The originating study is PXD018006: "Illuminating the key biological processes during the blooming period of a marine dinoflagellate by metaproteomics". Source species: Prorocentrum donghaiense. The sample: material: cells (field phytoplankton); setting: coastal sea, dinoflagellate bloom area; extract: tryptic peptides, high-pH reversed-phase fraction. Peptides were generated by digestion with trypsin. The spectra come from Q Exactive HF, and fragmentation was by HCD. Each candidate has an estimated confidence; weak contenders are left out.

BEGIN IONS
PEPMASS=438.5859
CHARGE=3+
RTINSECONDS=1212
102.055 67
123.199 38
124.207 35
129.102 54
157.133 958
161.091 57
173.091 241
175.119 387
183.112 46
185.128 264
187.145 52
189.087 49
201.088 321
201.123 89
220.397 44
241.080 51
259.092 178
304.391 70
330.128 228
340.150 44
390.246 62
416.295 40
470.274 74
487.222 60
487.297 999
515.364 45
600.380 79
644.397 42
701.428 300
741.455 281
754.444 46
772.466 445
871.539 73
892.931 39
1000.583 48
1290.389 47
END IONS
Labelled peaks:
175.119	y1+ +R
390.246	y3+ +SK
487.297	y4+ +P
600.380	y5+ +I
701.428	y6+ +T
772.466	y7+ +A
871.539	y8+ +V
1000.583	y9+ +E
185.128	b2+ +IA
470.274	y4-NH3+
754.444	y7-H2O+
157.133	a2+
173.091	internal-AT
201.088	internal-AE
241.080	internal-EE-H2O
259.092	internal-EE
330.128	internal-AEE
102.055	imm. E
Candidate: IAEEVATIPSKR
Match confidence: 0.99
PTMs: none
Formula: C57H100N16O19
Explained intensity: 81%
Backbone bonds with an ion: 9 of 11
Measured neutral mass: 1312.736 Da
Order not shown by the fragments: I1-A2, S10-K11